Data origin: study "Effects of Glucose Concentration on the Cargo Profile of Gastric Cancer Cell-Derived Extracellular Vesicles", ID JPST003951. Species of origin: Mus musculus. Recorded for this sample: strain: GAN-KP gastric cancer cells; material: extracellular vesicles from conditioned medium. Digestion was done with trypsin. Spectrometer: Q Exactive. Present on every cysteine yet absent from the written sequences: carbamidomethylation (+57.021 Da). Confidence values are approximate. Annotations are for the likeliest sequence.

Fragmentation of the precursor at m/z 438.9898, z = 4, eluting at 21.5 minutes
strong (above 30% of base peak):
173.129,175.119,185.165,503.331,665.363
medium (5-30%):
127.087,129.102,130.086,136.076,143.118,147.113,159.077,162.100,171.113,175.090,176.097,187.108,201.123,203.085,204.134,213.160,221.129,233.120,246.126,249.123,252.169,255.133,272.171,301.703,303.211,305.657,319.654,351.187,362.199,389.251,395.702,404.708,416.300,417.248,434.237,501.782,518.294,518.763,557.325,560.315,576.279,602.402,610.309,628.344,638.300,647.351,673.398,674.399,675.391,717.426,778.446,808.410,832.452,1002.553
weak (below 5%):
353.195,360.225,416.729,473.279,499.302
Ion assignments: y1 (175.119), y2 (303.211), y3 (416.300), y4 (503.331), y4²⁺ (252.169), y5 (602.402), y5²⁺ (301.703), y6 (717.426), y7 (832.452), y7²⁺ (416.729), y8²⁺ (473.279), y9 (1002.553), y9²⁺ (501.782), b3 (351.187), b3²⁺ (176.097), b5²⁺ (255.133), b6 (638.300), b6²⁺ (319.654), b8 (808.410), b8²⁺ (404.708), b10²⁺ (518.763), b11²⁺ (576.279), b5-H2O²⁺ (246.126), b8-H2O²⁺ (395.702), a6 (610.309)
Assignment: RGHTGEIGLDDVSLKR
Probability: 0.99
PTMs: none; Theoretical neutral mass: 1751.9278 Da; Source protein: Nephronectin (Npnt, Q91V88); Protein positions: 543-558; Precursor neutral mass: 1751.930 Da; Residues the ladder does not order: R1-H3, T4-G5